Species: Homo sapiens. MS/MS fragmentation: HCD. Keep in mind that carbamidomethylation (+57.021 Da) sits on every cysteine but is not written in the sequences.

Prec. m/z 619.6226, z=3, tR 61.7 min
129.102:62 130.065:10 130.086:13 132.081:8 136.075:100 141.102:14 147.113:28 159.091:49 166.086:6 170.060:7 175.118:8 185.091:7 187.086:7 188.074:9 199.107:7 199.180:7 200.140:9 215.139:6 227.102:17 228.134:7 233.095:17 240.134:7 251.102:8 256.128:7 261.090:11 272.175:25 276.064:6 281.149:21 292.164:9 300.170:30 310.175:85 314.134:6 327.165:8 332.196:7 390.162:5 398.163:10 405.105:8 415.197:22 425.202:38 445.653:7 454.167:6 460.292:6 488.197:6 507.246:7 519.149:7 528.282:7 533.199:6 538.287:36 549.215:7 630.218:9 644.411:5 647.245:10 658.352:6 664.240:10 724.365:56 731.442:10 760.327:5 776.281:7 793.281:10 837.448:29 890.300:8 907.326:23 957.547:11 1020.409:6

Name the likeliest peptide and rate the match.
MEKCDENILWLDYK (prob. 99%)

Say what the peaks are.
129.102 y1-H2O, 130.086 y1-NH3, 136.075 imm(Y), 147.113 y1, 159.091 imm(W), 200.140 internal NI-CO, 228.134 internal NI, 233.095 a2, 261.090 b2, 272.175 internal LW-CO, 276.064 internal CD, 292.164 y2-H2O, 300.170 internal LW, 310.175 y2, 405.105 internal CDE, 415.197 internal WLD, 425.202 y3, 445.653 b7-NH3++, 454.167 b7++, 519.149 internal CDEN, 528.282 internal LWLD, 533.199 internal EKCD, 538.287 y4, 549.215 b4, 664.240 b5, 724.365 y5, 793.281 b6, 837.448 y6, 890.300 b7-NH3, 907.326 b7, 1020.409 b8

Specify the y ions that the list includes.
y1, y2, y3, y4, y5 and y6.

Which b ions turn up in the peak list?
b2, b4, b5, b6, b7 and b8.

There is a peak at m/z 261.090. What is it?
The signal at m/z 261.090 is annotated b2: the first 2 residues (ME), charge 1+.

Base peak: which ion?
m/z 136.075 is labelled imm(Y), which refers to the immonium ion of tyrosine.